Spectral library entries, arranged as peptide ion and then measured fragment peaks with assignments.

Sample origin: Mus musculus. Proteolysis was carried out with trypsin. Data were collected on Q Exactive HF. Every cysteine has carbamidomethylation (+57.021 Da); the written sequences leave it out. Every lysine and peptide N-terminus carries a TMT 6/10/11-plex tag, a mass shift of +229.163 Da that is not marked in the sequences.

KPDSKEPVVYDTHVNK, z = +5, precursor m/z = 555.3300
110.072 ... 100 Imm-H
136.076 ... 33 Imm-Y
167.093 ... 6
169.134 ... 6 internal PV-CO
175.119 ... 4
176.160 ... 4
195.088 ... 6
197.129 ... 4 internal PV
204.134 ... 6
209.140 ... 8 internal HV-CO
229.167 ... 4
230.170 ... 62 whole tag
237.135 ... 5 internal HV
239.114 ... 17 internal TH
280.221 ... 18
294.218 ... 9 b1 2+
299.139 ... 7
338.183 ... 4 internal THV
363.727 ... 6 y4 2+
376.276 ... 23 y1
400.258 ... 22 b3 2+
414.250 ... 6 y5 2+
417.778 ... 5
431.776 ... 5
448.954 ... 8
458.285 ... 20 b6 3+
471.313 ... 6
473.293 ... 10 y2-NH3
488.317 ... 4
490.320 ... 67 y2
490.636 ... 11 b7 3+
506.312 ... 10
514.328 ... 19
523.322 ... 4
523.659 ... 33 b8 3+
523.817 ... 14
547.350 ... 5
569.404 ... 5
587.429 ... 9 b1
589.388 ... 49 y3
609.867 ... 4
619.385 ... 4
649.046 ... 5
649.379 ... 37 b11 3+
677.393 ... 4
686.924 ... 8 b6 2+
706.423 ... 4
707.428 ... 4
726.450 ... 4 y4
747.447 ... 4
770.988 ... 9
784.489 ... 4
784.985 ... 11 b8 2+
786.422 ... 4 internal PDSKE
799.511 ... 5 b3
834.530 ... 6
835.021 ... 5
895.002 ... 5
950.539 ... 6
951.542 ... 9
953.549 ... 7
954.548 ... 8
973.567 ... 6 b11 2+
1147.618 ... 4
P(correct): 0.99

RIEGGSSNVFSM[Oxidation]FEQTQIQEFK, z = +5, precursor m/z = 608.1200
101.072 ... 15 Imm-Q
102.056 ... 27 Imm-E
103.055 ... 5
110.072 ... 16
120.081 ... 100 Imm-F
136.076 ... 11
148.076 ... 9
159.092 ... 5
175.119 ... 10
183.149 ... 8
193.098 ... 19
195.077 ... 6
197.129 ... 7
212.103 ... 10 internal QT-H2O
213.087 ... 7
230.114 ... 8 internal QT
230.171 ... 47 whole tag
231.113 ... 4
235.075 ... 7 internal SM[Oxidation]
241.082 ... 12
249.124 ... 6 internal FE-CO
258.109 ... 5 internal EQ
259.093 ... 6
272.173 ... 9
277.118 ... 5 internal FE
323.135 ... 5
343.254 ... 9
376.276 ... 62 y1
381.721 ... 7 y4-H2O 2+
458.757 ... 7 b7 2+
473.329 ... 9
489.361 ... 7
501.782 ... 12
507.270 ... 5 b8-NH3 2+
515.779 ... 83 b8 2+
523.345 ... 38 y2
551.316 ... 17
565.312 ... 36 b9 2+
601.341 ... 22
622.336 ... 5
634.375 ... 5 y3-H2O
638.848 ... 16 b10 2+
652.388 ... 26 y3
671.303 ... 8
673.359 ... 14 b11-H2O 2+
682.366 ... 11 b11 2+
708.362 ... 5
708.864 ... 6
714.426 ... 19
735.388 ... 5
755.883 ... 11 b12 2+
763.423 ... 13 y4-NH3
780.446 ... 12 y4
784.387 ... 11
790.418 ... 7
843.467 ... 29
893.530 ... 6 y5
897.474 ... 11
972.511 ... 25
994.525 ... 17
1030.549 ... 14 b8
1073.554 ... 5
1101.544 ... 17
1129.614 ... 6 b9
P(correct): 0.99

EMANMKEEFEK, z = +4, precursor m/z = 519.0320
102.056 ... 16 Imm-E
103.055 ... 3
104.054 ... 24 Imm-M
120.081 ... 43 Imm-F
136.040 ... 2
173.150 ... 3
176.160 ... 1
186.153 ... 3
188.160 ... 4
214.092 ... 2
229.167 ... 5
230.171 ... 100 whole tag
231.113 ... 4
241.082 ... 3 internal EE-H2O
244.158 ... 2 y2-H2O 2+
249.124 ... 3
259.093 ... 2 internal EE
299.063 ... 3
313.244 ... 6
330.270 ... 6
331.218 ... 8 a1
357.179 ... 2
359.213 ... 32 b1
375.275 ... 3
376.276 ... 42 y1
386.260 ... 5
402.256 ... 3
462.260 ... 4 a2
469.298 ... 2
487.309 ... 18 y2-H2O
489.249 ... 2
489.305 ... 4 internal MK
490.254 ... 27 b2
505.320 ... 33 y2
533.296 ... 6 a3
559.810 ... 5
561.292 ... 26 b3
568.324 ... 10
573.807 ... 5 b6-NH3 2+
578.320 ... 3
582.321 ... 18 b6 2+
603.351 ... 2 internal NMK
616.358 ... 4
618.351 ... 2 internal MKE
624.331 ... 2
632.844 ... 9
634.376 ... 4 y6 2+
646.843 ... 9 b7 2+
647.341 ... 12 a4
652.388 ... 21 y3
674.333 ... 3
675.335 ... 39 b4
688.854 ... 2
697.366 ... 5
699.892 ... 2 y7 2+
701.350 ... 13
711.364 ... 4 b8 2+
711.867 ... 5 b8 2+ isotope
763.417 ... 4 y4-H2O
781.431 ... 5 y4
806.374 ... 4 b5
823.399 ... 4
892.465 ... 2 y5-H2O
910.474 ... 3 y5
P(correct): 0.99

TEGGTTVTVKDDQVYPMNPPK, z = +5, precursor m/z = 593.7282
101.072 ... 7 Imm-Q
104.054 ... 12 Imm-M
110.072 ... 89
120.081 ... 8
136.076 ... 51 Imm-Y
153.103 ... 13
167.082 ... 8
173.129 ... 12
201.106 ... 17 internal PM-CO
229.101 ... 14 internal PM
230.171 ... 71 whole tag
237.168 ... 10 y2 2+
285.695 ... 32 y3 2+
325.690 ... 12
331.218 ... 9 b1
343.144 ... 19 internal PMN
343.255 ... 6
370.693 ... 17
376.277 ... 84 y1
379.699 ... 12
386.261 ... 6
406.230 ... 9
447.314 ... 8
460.262 ... 16 b2
470.269 ... 7
470.757 ... 7
473.295 ... 7 internal KD
473.329 ... 100 y2
507.317 ... 10
517.283 ... 14 b3
544.368 ... 6
552.372 ... 7 y3-H2O
558.384 ... 9 internal TVK
570.383 ... 67 y3
572.361 ... 36 internal VKD
574.305 ... 28 b4
588.320 ... 13 internal KDD
621.362 ... 7
643.437 ... 6
647.358 ... 10 a5
657.343 ... 17 b5-H2O
671.431 ... 54
673.413 ... 7 internal TVKD
675.353 ... 21 b5
678.383 ... 37
684.427 ... 13 y4
687.390 ... 7 internal VKDD
716.379 ... 14 internal KDDQ
732.362 ... 6
748.405 ... 6 a6
758.390 ... 30 b6-H2O
776.401 ... 25 b6
788.439 ... 13
802.472 ... 44
815.451 ... 14
822.948 ... 8 b12-H2O 2+
831.954 ... 15 b12 2+
841.446 ... 27
886.977 ... 6 b13-H2O 2+
895.984 ... 14 b13 2+
912.521 ... 8 y6
916.498 ... 13
978.508 ... 7
1015.567 ... 9
P(correct): 0.99

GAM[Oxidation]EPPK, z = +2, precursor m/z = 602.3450
110.072 ... 7
173.150 ... 6
175.119 ... 5
176.160 ... 6
186.153 ... 7
188.160 ... 9
229.167 ... 4
230.171 ... 100 whole tag
259.197 ... 5 a1
260.205 ... 4
273.213 ... 9
287.192 ... 14 b1
292.195 ... 4
301.208 ... 8
316.200 ... 5
318.213 ... 4
319.210 ... 4
330.234 ... 17 a2
358.229 ... 21 b2
376.276 ... 72 y1
402.256 ... 6
412.256 ... 6
413.256 ... 7
415.268 ... 7
416.264 ... 8
430.251 ... 13
430.288 ... 4
441.267 ... 19 b3-CH4SO
447.313 ... 4
458.293 ... 10
471.314 ... 9
473.329 ... 57 y2
489.361 ... 5
501.288 ... 7
505.265 ... 4 b3
516.299 ... 4
527.331 ... 10
542.313 ... 19
544.368 ... 5
552.372 ... 5 y3-H2O
568.367 ... 5
569.846 ... 3
570.307 ... 29 b4-CH4SO
570.346 ... 46 prec-CH4SO 2+
570.384 ... 56 y3
588.320 ... 13
594.834 ... 5
606.313 ... 4 a4
631.364 ... 4
634.310 ... 5 b4
641.347 ... 3
659.357 ... 14
667.363 ... 9 b5-CH4SO
681.415 ... 8 y4-H2O
699.426 ... 5 y4
730.396 ... 10
782.469 ... 4
910.522 ... 5
981.560 ... 8
982.560 ... 17
984.568 ... 11
985.568 ... 12
1045.588 ... 4
1048.598 ... 4
P(correct): 0.99